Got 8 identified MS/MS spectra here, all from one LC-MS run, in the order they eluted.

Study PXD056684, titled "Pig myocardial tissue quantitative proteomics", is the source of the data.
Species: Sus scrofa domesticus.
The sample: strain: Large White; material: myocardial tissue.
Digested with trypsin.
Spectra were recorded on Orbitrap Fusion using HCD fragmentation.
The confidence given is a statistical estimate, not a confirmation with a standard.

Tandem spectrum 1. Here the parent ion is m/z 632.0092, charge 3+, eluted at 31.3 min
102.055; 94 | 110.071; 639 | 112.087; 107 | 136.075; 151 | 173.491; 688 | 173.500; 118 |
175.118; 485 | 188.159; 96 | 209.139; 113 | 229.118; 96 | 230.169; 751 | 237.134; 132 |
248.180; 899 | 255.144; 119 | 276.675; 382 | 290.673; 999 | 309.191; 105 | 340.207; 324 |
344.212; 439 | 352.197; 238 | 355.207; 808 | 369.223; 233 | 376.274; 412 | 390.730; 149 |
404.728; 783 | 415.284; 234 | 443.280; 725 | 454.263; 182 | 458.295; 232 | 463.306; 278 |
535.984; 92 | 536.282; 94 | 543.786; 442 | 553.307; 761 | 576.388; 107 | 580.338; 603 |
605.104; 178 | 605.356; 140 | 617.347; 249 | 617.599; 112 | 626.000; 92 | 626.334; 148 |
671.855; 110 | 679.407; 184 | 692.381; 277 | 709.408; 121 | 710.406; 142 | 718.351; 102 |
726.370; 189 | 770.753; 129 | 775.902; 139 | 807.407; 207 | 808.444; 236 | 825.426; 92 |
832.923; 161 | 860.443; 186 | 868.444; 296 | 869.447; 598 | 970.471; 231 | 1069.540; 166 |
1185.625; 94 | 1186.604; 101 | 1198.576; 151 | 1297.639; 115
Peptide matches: {"[TMT6plex]-NVHVEVYDRPSPPR": "99%"}
PTMs: a TMT 6/10/11-plex tag on the N-terminus
Peak assignments:
  102.06 immonium E
  110.07 immonium H
  112.09 immonium R-NH3
  136.08 immonium Y
  175.12 y1
  209.14 int. VH-CO
  229.12 int. VE
  230.17 tag ion
  237.13 int. VH
  255.14 y2-NH3
  290.67 b3²⁺
  340.21 b4²⁺
  344.21 b1
  352.20 y3-NH3
  355.21 y6²⁺
  369.22 y3
  404.73 b5²⁺
  415.28 a2
  443.28 b2
  454.26 b6²⁺
  536.28 y5-NH3
  543.79 y9²⁺
  553.31 y5
  580.34 b3
  626.00 p-H2O³⁺
  626.33 p-NH3³⁺
  679.41 b4
  692.38 y6-NH3
  709.41 y6
  726.37 y12²⁺
  775.90 y13²⁺
  807.41 y7-NH3
  808.44 b5
  860.44 b13²⁺
  970.47 y8-NH3
  1069.54 y9-NH3
  1198.58 y10-NH3
  1297.64 y11-NH3

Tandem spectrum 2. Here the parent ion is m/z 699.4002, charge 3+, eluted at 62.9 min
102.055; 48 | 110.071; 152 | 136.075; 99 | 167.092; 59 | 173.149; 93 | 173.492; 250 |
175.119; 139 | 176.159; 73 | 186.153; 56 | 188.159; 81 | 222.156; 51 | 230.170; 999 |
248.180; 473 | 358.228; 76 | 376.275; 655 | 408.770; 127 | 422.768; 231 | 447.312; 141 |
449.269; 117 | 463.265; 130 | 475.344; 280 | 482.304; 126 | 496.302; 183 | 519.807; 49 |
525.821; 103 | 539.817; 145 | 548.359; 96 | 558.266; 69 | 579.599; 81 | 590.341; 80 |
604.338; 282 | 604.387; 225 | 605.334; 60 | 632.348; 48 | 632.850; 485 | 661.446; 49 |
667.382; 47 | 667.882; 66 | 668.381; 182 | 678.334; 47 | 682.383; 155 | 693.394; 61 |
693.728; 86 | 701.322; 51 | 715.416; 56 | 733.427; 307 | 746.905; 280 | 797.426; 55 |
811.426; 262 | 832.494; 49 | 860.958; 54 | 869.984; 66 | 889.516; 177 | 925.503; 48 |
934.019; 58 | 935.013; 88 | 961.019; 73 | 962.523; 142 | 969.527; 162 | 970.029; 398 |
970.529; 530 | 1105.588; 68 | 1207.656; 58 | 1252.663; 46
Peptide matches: {"[TMT6plex]-QK[TMT6plex]EFSEGVEEVK[TMT6plex]": "99%"}
PTMs: a TMT 6/10/11-plex tag on the N-terminus, a TMT 6/10/11-plex tag on K2 and a TMT 6/10/11-plex tag on K12
Peak assignments:
  102.06 immonium E
  230.17 tag ion
  358.23 b1
  376.28 y1
  422.77 b3²⁺
  475.34 y2
  496.30 b4²⁺
  539.82 b5²⁺
  604.34 b6²⁺
  604.39 y3
  632.85 b7²⁺
  682.38 b8²⁺
  693.39 p-H2O³⁺
  693.73 p-NH3³⁺
  715.42 y4-H2O
  733.43 y4
  746.91 b9²⁺
  811.43 b10²⁺
  832.49 y5
  860.96 b11²⁺
  869.98 y11²⁺
  889.52 y6
  1105.59 y8
  1252.66 y9

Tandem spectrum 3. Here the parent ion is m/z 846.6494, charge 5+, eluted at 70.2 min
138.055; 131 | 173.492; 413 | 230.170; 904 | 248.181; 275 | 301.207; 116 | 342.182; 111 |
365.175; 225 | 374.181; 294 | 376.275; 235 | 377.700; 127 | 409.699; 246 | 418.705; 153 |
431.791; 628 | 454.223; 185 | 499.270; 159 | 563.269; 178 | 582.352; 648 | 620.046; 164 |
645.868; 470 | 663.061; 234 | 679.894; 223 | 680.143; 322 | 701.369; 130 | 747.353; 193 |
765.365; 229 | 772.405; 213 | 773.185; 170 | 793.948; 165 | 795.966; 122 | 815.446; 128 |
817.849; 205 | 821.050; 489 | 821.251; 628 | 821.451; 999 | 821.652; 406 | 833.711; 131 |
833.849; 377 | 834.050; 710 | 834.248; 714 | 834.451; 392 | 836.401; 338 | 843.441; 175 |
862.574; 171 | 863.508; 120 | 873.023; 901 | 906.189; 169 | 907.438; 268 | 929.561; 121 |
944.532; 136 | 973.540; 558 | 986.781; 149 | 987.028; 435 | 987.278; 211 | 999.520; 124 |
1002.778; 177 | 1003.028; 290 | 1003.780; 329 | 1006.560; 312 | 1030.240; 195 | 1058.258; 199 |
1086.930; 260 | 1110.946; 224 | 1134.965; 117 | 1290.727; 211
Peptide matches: {"[TMT6plex]-AM[Oxidation]DTTAASM[Oxidation]AVSDEK[TMT6plex]QDEIPK[TMT6plex]PSEDK[TMT6plex]EK[TMT6plex]": "99%"}
PTMs: a TMT 6/10/11-plex tag on the N-terminus, oxidation on M2, oxidation on M9, a TMT 6/10/11-plex tag on K15, a TMT 6/10/11-plex tag on K21, a TMT 6/10/11-plex tag on K26 and a TMT 6/10/11-plex tag on K28
Peak assignments:
  230.17 tag ion
  301.21 b1
  376.28 y1
  431.79 y3²⁺
  499.27 b3-CH4SO
  563.27 b3
  582.35 y9³⁺
  620.05 y10³⁺
  645.87 y7²⁺
  663.06 y11³⁺
  701.37 b5-CH4SO
  747.35 b5-H2O
  765.37 b5
  772.41 b6-CH4SO
  833.85 p-CH4SO⁵⁺
  834.05 p-CH4SO⁵⁺ M+1
  834.25 p-CH4SO⁵⁺ M+2
  834.45 p-CH4SO⁵⁺ M+3
  836.40 b6
  843.44 b7-CH4SO
  862.57 y3
  873.02 y9²⁺
  906.19 y15³⁺
  907.44 b7
  929.56 y10²⁺
  944.53 y16³⁺
  973.54 y17³⁺
  1006.56 y18³⁺
  1030.24 y19³⁺
  1290.73 y7

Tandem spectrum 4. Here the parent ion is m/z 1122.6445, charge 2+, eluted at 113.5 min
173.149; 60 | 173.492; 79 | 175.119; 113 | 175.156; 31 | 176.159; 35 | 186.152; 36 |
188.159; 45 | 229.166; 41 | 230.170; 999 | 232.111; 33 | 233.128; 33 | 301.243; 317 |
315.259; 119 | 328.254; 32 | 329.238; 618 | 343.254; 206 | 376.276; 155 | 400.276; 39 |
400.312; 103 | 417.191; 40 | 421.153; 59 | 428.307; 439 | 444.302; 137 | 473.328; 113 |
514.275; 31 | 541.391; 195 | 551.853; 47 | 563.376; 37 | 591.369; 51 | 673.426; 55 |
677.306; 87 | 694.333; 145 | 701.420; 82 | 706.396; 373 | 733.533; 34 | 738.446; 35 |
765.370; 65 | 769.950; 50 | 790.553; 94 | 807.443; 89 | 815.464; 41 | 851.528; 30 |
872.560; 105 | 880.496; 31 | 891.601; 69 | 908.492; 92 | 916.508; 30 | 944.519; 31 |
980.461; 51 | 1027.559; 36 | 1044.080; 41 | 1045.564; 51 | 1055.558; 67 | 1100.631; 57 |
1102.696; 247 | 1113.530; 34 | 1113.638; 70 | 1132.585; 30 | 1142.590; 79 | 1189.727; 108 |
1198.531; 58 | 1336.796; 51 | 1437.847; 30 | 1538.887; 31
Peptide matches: {"[TMT6plex]-LTFDTTFSPNTGK[TMT6plex]K[TMT6plex]": "99%"}
PTMs: a TMT 6/10/11-plex tag on the N-terminus, a TMT 6/10/11-plex tag on K13 and a TMT 6/10/11-plex tag on K14
Peak assignments:
  230.17 tag ion
  315.26 a1
  343.25 b1
  376.28 y1
  444.30 b2
  563.38 a3
  591.37 b3
  706.40 b4
  733.53 y2
  769.95 y10²⁺
  790.55 y3
  807.44 b5
  880.50 a6
  891.60 y4
  908.49 b6
  1027.56 a7
  1055.56 b7
  1102.70 y6
  1113.64 p-H2O²⁺
  1142.59 b8
  1189.73 y7
  1336.80 y8
  1437.85 y9
  1538.89 y10
Probably co-isolated: [TMT6plex]-VVLC[Carbamidomethyl]GGTESMSQAPYC[Carbamidomethyl]VR, 2+, precursor 1122.04. Ions: y1 175.12, b2 428.31, b3 541.39, y5 694.33, b4 701.42, y6 765.37, b6 815.46, b7 916.51, y8 980.46, b9 1132.59, y10 1198.53

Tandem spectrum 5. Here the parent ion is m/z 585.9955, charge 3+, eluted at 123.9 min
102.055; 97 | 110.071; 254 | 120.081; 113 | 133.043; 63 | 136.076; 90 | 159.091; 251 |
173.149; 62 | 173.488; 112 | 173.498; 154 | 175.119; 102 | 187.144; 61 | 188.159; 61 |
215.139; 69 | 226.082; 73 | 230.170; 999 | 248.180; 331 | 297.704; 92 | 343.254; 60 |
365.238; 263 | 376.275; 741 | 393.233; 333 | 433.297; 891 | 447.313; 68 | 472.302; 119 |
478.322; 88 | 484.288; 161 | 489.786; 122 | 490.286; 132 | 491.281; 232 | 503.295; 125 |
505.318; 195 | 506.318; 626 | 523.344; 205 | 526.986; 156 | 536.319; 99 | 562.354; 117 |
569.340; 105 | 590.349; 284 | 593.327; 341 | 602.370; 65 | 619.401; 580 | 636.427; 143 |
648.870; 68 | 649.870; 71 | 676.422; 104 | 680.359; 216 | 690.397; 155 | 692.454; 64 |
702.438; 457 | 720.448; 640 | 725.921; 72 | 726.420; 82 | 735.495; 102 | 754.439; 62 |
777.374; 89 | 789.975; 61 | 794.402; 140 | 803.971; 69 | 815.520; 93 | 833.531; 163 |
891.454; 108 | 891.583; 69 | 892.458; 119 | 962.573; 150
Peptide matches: {"[TMT6plex]-YILTLENSC[Carbamidomethyl]GK[TMT6plex]": "99%"}
PTMs: a TMT 6/10/11-plex tag on the N-terminus, carbamidomethylation on C9 and a TMT 6/10/11-plex tag on K11
Peak assignments:
  102.06 immonium E
  133.04 immonium C(cam)
  136.08 immonium Y
  187.14 int. LT-CO
  215.14 int. LT
  230.17 tag ion
  365.24 a1
  376.28 y1
  393.23 b1
  433.30 y2
  478.32 a2
  506.32 b2
  593.33 y3
  619.40 b3
  680.36 y4
  692.45 a4
  702.44 b4-H2O
  720.45 b4
  777.37 y5-NH3
  794.40 y5
  815.52 b5-H2O
  833.53 b5
  962.57 b6

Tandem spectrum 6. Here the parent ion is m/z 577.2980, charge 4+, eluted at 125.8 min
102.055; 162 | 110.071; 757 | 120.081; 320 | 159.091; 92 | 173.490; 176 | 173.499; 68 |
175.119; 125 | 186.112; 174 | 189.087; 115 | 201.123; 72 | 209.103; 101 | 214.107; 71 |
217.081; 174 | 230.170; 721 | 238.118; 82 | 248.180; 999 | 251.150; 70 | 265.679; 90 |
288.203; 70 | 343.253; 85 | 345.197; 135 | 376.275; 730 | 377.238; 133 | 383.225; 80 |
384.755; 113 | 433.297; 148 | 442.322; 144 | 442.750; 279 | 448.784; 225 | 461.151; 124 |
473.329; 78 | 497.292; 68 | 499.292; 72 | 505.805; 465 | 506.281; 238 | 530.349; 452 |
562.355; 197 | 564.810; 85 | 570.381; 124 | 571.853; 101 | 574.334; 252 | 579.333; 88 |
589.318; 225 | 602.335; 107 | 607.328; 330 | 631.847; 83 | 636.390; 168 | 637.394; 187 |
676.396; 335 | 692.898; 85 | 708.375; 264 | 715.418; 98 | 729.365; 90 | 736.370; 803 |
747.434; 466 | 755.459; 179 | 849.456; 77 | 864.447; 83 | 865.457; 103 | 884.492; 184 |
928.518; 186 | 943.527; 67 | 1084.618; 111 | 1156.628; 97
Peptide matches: {"[TMT6plex]-FETEISEEDIHANWK[TMT6plex]": "99%"}
PTMs: a TMT 6/10/11-plex tag on the N-terminus and a TMT 6/10/11-plex tag on K15
Peak assignments:
  102.06 immonium E
  110.07 immonium H
  120.08 immonium F
  159.09 immonium W
  189.09 int. SE-CO
  201.12 int. IS
  209.10 int. HA
  217.08 int. SE
  230.17 tag ion
  251.15 int. IH
  376.28 y1
  377.24 b1
  442.75 y5²⁺
  461.15 int. SEED
  499.29 y6²⁺
  506.28 b2
  562.36 y2
  579.33 a3
  589.32 b3-H2O
  607.33 b3
  676.40 y3
  708.38 a4
  729.37 y10²⁺
  736.37 b4
  747.43 y4
  849.46 b5
  884.49 y5

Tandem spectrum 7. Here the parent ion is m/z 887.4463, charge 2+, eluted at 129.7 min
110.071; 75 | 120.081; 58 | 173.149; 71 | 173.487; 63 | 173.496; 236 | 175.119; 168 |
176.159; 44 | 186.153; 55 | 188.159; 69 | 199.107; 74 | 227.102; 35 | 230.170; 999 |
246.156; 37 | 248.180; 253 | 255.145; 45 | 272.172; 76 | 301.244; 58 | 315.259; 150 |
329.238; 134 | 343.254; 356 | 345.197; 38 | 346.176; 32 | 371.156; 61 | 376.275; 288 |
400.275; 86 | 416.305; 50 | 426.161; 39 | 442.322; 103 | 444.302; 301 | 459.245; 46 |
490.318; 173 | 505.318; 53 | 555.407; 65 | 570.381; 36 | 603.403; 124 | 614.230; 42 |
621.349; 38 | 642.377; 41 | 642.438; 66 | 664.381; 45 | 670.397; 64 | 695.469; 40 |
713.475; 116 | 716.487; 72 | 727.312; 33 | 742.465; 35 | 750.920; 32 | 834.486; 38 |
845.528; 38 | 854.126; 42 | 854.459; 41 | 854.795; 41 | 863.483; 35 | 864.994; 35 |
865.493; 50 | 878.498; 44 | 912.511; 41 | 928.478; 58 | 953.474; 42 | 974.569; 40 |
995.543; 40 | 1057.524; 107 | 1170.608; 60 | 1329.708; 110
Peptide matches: {"[TMT6plex]-DSSSSFLFSSEVPR": "90%"}
PTMs: a TMT 6/10/11-plex tag on the N-terminus
Peak assignments:
  120.08 immonium F
  175.12 y1
  230.17 tag ion
  255.15 y2-NH3
  272.17 y2
  345.20 b1
  459.25 y8-NH3²⁺
  953.47 b7
Probably co-isolated: [TMT6plex]-LTPEEEEILNK[TMT6plex], 2+, precursor 887.01. Ions: y1 376.28, b2 444.30, y2 490.32, y3 603.40, b4 670.40, y4 716.49, y5 845.53, b6 928.48, y6 974.57, b7 1057.52, b8 1170.61, y9 1329.71

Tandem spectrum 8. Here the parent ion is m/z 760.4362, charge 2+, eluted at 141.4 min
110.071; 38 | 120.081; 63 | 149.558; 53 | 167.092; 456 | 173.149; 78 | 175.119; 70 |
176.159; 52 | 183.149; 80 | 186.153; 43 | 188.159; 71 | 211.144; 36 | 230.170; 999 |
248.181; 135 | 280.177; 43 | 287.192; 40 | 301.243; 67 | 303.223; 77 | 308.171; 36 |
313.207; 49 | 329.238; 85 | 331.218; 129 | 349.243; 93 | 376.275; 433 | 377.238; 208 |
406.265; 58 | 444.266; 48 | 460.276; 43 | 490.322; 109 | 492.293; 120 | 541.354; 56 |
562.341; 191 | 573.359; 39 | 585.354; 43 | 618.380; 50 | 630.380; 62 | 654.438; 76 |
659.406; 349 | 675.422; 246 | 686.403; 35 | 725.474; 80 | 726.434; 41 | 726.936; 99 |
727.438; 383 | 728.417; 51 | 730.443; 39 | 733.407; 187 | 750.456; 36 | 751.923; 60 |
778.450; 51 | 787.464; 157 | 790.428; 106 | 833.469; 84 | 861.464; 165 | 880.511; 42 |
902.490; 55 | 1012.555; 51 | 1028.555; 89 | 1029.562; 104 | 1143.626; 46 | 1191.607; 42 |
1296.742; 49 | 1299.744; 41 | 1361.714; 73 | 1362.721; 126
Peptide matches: {"[TMT6plex]-FLQDGAPWK[TMT6plex]": "99%"}
PTMs: a TMT 6/10/11-plex tag on the N-terminus and a TMT 6/10/11-plex tag on K9
Peak assignments:
  120.08 immonium F
  230.17 tag ion
  349.24 a1
  376.28 y1
  377.24 b1
  490.32 b2
  618.38 b3
  659.41 y3
  730.44 y4
  733.41 b4
  751.92 p-NH3²⁺
  787.46 y5
  790.43 b5
  833.47 a6
  861.46 b6
  902.49 y6
  1143.63 y8